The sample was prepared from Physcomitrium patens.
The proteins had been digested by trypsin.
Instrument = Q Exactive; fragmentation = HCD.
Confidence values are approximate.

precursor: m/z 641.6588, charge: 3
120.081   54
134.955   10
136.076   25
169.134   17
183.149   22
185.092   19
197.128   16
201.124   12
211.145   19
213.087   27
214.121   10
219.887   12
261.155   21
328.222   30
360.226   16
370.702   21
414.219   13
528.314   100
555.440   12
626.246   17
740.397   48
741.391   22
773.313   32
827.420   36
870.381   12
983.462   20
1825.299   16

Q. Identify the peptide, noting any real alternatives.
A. YSEM(ox)VFPILSPDPAVNK 0.99

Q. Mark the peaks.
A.
y2+ +NK: 261.16
y3+ +V: 360.23
y5+ +PA: 528.31
y7+ +PD: 740.40
y7++: 370.70
y8+ +S: 827.42
y8++: 414.22
b5+: 626.25
b6+ +F: 773.31
b7+ +P: 870.38
b8+ +I: 983.46
int. PI-CO: 183.15
int. SP: 185.09
int. LS: 201.12
int. PI: 211.15
int. PD: 213.09
int. VN: 214.12
imm F: 120.08
imm Y: 136.08

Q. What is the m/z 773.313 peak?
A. The identity of the m/z 773.313 peak is b6+: the first 6 residues (YSEMVF), charge 1+.